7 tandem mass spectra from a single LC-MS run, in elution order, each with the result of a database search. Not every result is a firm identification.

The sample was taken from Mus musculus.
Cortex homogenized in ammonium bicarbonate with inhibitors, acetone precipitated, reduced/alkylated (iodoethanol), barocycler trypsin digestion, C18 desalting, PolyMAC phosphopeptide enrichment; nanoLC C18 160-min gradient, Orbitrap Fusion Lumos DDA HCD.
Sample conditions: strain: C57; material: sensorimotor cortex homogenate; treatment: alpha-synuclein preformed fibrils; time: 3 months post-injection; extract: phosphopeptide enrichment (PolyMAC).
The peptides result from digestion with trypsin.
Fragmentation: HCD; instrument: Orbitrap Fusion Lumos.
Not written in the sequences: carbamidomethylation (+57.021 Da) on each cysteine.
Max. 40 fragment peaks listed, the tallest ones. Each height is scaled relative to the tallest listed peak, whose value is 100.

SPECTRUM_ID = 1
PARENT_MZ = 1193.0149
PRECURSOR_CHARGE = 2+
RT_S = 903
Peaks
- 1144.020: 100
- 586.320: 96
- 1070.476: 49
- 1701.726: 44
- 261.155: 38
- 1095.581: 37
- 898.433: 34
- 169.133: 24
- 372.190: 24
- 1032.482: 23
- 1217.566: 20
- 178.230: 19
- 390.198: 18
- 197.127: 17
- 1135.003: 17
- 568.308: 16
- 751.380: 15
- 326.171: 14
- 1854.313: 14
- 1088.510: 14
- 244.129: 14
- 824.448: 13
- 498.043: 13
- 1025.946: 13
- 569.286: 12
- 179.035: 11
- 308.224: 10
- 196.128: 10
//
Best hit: GTVTGERQS(ph)GDGQESTEPVENK
Confidence: 0.35
Could also be: GT(ph)VTGERQSGDGQESTEPVENK (confidence 0.30); GTVT(ph)GERQSGDGQESTEPVENK (confidence 0.20)
The fragments leave the site open.
Neutral mass: 2384.015 Da
Fragment annotation under the best match: [(1144.020, "parent-H3PO4^2"), (586.320, "y5"), (1070.476, "b11-H3PO4"), (1701.726, "b17-H3PO4"), (261.155, "y2"), (898.433, "b9-H3PO4"), (169.133, "int PV-CO"), (372.190, "y3-H2O"), (1032.482, "y9"), (1217.566, "y11"), (390.198, "y3"), (197.127, "int PV"), (568.308, "y5-H2O"), (326.171, "int EPV"), (244.129, "y2-NH3"), (569.286, "y5-NH3")]

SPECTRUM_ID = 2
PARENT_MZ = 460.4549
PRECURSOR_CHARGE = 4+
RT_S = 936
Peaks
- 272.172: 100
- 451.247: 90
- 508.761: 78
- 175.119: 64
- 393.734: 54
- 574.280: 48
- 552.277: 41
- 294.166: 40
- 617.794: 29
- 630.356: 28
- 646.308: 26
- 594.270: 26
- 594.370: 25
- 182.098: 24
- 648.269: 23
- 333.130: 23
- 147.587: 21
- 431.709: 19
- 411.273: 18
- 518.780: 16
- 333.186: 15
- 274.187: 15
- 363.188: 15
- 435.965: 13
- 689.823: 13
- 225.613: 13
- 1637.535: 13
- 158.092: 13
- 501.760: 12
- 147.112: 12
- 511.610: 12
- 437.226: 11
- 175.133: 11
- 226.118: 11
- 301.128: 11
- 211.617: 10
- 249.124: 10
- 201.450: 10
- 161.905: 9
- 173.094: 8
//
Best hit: RHS(ph)SGSMDDRPSISAR
Confidence: 0.95
Could also be: -
Molecular formula: C68H116N27O29PS | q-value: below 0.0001 | Neutral mass: 1837.790 Da
Fragment annotation: [(451.247, "y8^2"), (508.761, "y9^2"), (175.119, "y1"), (393.734, "y7^2"), (574.280, "y10^2"), (294.166, "b2"), (617.794, "y11^2"), (630.356, "y6"), (646.308, "y12^2"), (594.270, "b6-H3PO4"), (182.098, "b3-H3PO4^2"), (147.587, "b2^2"), (333.186, "y3"), (363.188, "b3-H3PO4"), (435.965, "parent-H3PO4^4"), (689.823, "y13^2"), (225.613, "b4-H3PO4^2"), (158.092, "y1-NH3")]

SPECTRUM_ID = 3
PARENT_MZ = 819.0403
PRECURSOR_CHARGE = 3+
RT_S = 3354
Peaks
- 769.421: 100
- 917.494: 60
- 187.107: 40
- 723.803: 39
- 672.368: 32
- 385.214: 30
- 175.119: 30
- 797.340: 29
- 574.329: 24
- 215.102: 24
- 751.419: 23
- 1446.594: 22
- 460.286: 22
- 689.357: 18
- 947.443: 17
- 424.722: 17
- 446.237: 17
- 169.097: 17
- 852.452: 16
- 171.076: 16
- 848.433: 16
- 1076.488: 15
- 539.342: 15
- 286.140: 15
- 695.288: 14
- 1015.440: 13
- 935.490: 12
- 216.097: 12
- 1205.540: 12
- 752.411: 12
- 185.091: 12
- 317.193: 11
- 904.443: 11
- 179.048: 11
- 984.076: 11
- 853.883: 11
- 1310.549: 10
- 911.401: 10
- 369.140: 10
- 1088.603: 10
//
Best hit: QSSTFGGADGGFSAGIPS(ph)PDKVHR
Confidence: 0.50
Could also be: -
Neutral mass: 2454.099 Da
Fragment annotation: [(917.494, "y8-H3PO4"), (175.119, "y1"), (751.419, "y6"), (539.342, "y4"), (216.097, "b2"), (1310.549, "b15-NH3")]

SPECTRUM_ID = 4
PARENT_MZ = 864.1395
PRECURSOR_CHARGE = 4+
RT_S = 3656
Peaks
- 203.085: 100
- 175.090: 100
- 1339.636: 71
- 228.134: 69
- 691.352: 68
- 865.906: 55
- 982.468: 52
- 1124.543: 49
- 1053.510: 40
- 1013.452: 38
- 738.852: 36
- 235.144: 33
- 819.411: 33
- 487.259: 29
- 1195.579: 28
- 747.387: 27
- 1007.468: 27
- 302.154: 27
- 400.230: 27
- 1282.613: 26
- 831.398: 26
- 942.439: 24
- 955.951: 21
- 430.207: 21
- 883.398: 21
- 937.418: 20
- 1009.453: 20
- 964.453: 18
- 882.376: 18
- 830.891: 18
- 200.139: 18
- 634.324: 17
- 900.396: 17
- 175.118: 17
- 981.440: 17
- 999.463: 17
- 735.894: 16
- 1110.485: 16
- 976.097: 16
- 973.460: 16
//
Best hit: AMVQVSDQTMHSIPTS(ph)PSHGSAAAYQGFSPQR
Confidence: 0.80
Could also be: AMVQVSDQTMHSIPT(ph)SPSHGSAAAYQGFSPQR (confidence 0.10); AMVQVS(ph)DQTMHSIPTSPSHGSAAAYQGFSPQR (confidence 0.05)
The fragments leave the site open.
Neutral mass: 3452.529 Da
Fragment annotation under the best match: [(203.085, "b2"), (175.090, "a2"), (1339.636, "y13"), (228.134, "int VQ"), (691.352, "y6"), (982.468, "y8"), (1124.543, "y10"), (1053.510, "y9"), (1013.452, "y19^2"), (738.852, "y14^2"), (819.411, "y7"), (487.259, "y4"), (1195.579, "y11"), (302.154, "b3"), (400.230, "y3"), (1282.613, "y12"), (831.398, "y16^2 isotope"), (942.439, "b9-H2O"), (430.207, "b4"), (964.453, "y8-H2O"), (830.891, "y16^2"), (200.139, "int VQ-CO"), (634.324, "y5"), (175.118, "y1")]

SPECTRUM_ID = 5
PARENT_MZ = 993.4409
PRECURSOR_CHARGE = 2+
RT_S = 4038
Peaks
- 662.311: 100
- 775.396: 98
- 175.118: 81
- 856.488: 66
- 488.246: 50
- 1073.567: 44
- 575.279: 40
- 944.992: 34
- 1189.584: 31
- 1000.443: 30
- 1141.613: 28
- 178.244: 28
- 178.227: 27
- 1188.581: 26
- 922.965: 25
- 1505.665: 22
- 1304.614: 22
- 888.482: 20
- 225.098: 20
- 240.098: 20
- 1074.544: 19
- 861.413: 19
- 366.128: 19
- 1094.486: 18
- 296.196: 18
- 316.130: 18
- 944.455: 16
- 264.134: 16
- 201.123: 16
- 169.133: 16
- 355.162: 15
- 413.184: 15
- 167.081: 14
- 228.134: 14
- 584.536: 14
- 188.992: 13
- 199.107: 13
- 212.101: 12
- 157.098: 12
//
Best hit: LLS(ph)SSDDDANILSSPTDR
Confidence: 0.55
Could also be: LLSS(ph)SDDDANILSSPTDR (confidence 0.35); LLSSS(ph)DDDANILSSPTDR (confidence 0.10)
The fragments leave the site open.
Neutral mass: 1984.867 Da
Fragment annotation under the best match: [(662.311, "y6"), (775.396, "y7"), (175.118, "y1"), (488.246, "y4"), (1073.567, "y10"), (575.279, "y5"), (1189.584, "y11 isotope"), (1188.581, "y11"), (1505.665, "y14"), (888.482, "y8"), (296.196, "b3-H3PO4"), (944.455, "parent-H3PO4^2"), (201.123, "int LS"), (228.134, "int NI"), (199.107, "int PT")]

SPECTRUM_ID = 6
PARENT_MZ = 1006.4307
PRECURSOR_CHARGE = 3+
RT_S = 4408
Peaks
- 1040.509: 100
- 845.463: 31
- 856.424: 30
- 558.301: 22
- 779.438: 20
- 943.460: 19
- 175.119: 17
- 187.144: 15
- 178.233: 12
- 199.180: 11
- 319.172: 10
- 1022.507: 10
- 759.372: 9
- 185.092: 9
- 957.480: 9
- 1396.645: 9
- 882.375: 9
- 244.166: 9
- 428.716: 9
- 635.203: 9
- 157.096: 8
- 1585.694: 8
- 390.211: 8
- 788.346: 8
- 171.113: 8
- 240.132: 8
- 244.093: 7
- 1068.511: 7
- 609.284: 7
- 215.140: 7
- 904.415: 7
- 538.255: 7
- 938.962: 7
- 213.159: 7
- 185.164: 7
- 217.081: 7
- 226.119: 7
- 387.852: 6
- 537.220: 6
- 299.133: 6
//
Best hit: TISIDENMEPS(ph)PTGDFYPSPNSPAAGSR
Confidence: 0.65
Could also be: TIS(ph)IDENMEPSPTGDFYPSPNSPAAGSR (confidence 0.15); TISIDENMEPSPT(ph)GDFYPSPNSPAAGSR (confidence 0.05)
The fragments leave the site open.
Neutral mass: 3016.270 Da
Fragment annotation under the best match: [(1040.509, "y11"), (856.424, "y9"), (558.301, "y6"), (943.460, "y10"), (175.119, "y1"), (187.144, "a2"), (319.172, "y3"), (1022.507, "y11-H2O"), (759.372, "y8"), (185.092, "int PS"), (428.716, "y9^2"), (635.203, "int PS(ph)PTGD"), (157.096, "int PS-CO"), (390.211, "y4"), (240.132, "int PAA"), (244.093, "int EN"), (215.140, "b2"), (904.415, "b8"), (299.133, "int SPN")]

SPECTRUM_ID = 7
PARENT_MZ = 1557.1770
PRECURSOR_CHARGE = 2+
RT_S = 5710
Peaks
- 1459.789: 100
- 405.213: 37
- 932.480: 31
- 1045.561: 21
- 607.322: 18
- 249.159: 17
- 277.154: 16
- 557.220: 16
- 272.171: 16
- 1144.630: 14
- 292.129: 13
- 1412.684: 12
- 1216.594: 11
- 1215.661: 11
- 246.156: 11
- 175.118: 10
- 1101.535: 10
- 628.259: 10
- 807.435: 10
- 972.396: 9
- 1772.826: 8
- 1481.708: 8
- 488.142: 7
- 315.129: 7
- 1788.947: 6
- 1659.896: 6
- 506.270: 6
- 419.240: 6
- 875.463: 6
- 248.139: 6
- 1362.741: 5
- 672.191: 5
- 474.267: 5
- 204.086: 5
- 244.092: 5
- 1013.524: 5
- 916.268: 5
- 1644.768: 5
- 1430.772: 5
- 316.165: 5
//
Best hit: (ac)-AAENEASQESALGAYS(ph)PVDYMSITSFPR
Confidence: 0.99
Could also be: -
Molecular formula: C131H198N33O51PS | Neutral mass: 3112.339 Da
Fragment annotation: [(405.213, "int LGAY"), (607.322, "y5"), (557.220, "b5"), (272.171, "y2"), (292.129, "int GAY"), (1412.684, "y12"), (175.118, "y1"), (1101.535, "y9"), (628.259, "b6"), (807.435, "y7"), (972.396, "b9"), (1772.826, "y16-H3PO4"), (1481.708, "y13-H3PO4"), (315.129, "int AEN"), (506.270, "y4"), (419.240, "y3"), (1644.768, "y14-H3PO4")]